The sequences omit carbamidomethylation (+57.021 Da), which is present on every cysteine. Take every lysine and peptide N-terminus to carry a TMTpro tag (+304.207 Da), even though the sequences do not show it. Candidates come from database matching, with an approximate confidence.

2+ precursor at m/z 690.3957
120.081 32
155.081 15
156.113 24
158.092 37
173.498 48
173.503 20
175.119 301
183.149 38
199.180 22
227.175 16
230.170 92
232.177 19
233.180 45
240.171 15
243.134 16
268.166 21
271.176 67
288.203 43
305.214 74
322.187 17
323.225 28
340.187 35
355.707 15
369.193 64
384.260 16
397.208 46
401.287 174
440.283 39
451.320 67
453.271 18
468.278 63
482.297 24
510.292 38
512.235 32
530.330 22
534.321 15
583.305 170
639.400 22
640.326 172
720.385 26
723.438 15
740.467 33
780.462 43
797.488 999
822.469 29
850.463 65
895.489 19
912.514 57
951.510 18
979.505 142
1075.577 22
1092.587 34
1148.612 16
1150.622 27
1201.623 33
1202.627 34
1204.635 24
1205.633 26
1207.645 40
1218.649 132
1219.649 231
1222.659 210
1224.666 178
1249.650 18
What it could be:
1. YDGPIEILR, probability 0.99
Formula: C57[13C]7H103N13[15N]2O18 | Calculated monoisotopic mass: 1378.7781 Da | Precursor mass error: -0.9 ppm | Matched intensity: 63% | Backbone bonds with an ion: 7 of 8 | From protein: Gamma-aminobutyric acid receptor subunit alpha-4 (Gabra4, P28471) | Protein positions: 110-118 | Neutral mass: 1378.777 Da
Labelled peaks:
- 175.119: y1
- 288.203: y2
- 401.287: y3
- 530.330: y4
- 740.467: y6
- 797.488: y7
- 912.514: y8
- 468.278: b1
- 583.305: b2
- 640.326: b3
- 850.463: b5
- 979.505: b6
- 1092.587: b7
- 158.092: y1-NH3
- 271.176: y2-NH3
- 384.260: y3-NH3
- 723.438: y6-NH3
- 780.462: y7-NH3
- 895.489: y8-NH3
- 440.283: a1
- 822.469: a5
- 951.510: a6
- 155.081: int(GP)
- 199.180: int(IL-CO)
- 227.175: int(IL)
- 243.134: int(IE)
- 268.166: int(GPI)
- 340.187: int(PIE)
- 397.208: int(GPIE)
- 453.271: int(PIEI)
- 305.214: intact tag

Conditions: The sample under study is from Rattus norvegicus. Whole brain lysed in urea, Lys-C and trypsin digestion, 11-plex or 16-plex TMT labelling, offline basic reversed-phase fractionation, acidic LC-MS/MS on Orbitrap Fusion. Sample conditions: material: whole brain. Proteolysis: trypsin. Spectra were recorded on Orbitrap Fusion using HCD fragmentation.